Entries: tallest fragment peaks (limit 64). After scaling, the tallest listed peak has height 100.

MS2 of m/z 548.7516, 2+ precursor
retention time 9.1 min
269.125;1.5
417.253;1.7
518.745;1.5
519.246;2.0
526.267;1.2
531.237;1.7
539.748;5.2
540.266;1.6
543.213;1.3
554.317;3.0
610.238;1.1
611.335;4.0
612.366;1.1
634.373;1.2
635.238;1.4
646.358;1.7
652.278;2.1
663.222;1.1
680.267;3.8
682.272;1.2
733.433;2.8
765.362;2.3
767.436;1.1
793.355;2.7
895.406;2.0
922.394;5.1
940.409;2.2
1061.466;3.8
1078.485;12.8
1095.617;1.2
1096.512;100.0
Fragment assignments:
417.253: y3
539.748: p-H2O²⁺
543.213: b5
554.317: y4
611.335: y5
680.267: b6
765.362: a7
767.436: y6
793.355: b7
922.394: b8
1096.512: p
Call: C[Pyro-carbamidomethyl]GERGHIER (about even, 40%); or anything else (about even, 60%)
Measured neutral mass: 1095.489 Da

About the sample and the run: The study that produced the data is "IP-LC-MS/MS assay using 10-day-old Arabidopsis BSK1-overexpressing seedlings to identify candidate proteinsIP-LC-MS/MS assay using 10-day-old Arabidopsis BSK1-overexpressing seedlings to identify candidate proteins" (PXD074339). Material from Arabidopsis thaliana was analysed. The peptides come from proteins digested with trypsin. Instrument: timsTOF Pro, CID.